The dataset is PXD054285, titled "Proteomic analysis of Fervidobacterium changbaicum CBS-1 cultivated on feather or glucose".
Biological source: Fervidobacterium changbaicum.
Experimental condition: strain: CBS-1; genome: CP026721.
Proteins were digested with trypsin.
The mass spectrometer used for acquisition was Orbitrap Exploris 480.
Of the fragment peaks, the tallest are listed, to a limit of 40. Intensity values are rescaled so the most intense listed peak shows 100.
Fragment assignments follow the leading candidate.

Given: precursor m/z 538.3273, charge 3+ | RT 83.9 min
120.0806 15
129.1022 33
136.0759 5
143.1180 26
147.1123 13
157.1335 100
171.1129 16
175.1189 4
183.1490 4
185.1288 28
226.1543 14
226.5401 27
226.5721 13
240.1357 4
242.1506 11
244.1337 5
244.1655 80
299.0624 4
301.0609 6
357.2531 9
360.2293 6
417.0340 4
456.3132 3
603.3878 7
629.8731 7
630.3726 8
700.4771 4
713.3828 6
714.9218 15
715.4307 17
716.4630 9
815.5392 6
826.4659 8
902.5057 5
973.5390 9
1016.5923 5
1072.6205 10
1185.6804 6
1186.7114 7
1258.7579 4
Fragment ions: 147.1123: y1 +K | 244.1655: y2 +P | 357.2531: y3 +L | 456.3132: y4 +V | 603.3878: y5 +F | 716.4630: y6 +L | 815.5392: y7 +V | 1258.7579: y11 | 629.8731: y11 2+ | 714.9218: y13 2+ +GI | 185.1288: b2 +AL | 242.1506: b3 +G | 129.1022: y1-H2O | 226.1543: y2-H2O | 157.1335: a2 | 143.1180: LG-CO internal | 171.1129: LG internal | 360.2293: VLF internal | 120.0806: immonium F | 630.3726: y11 2+ isotope
Best candidate: ALGIADEKVLFVLPK (prob. 0.99)
Modified residues: none; Precursor mass error: +0.1 ppm; Intensity explained: 73%; Organism: Fervidobacterium changbaicum; Observed mass: 1611.960 Da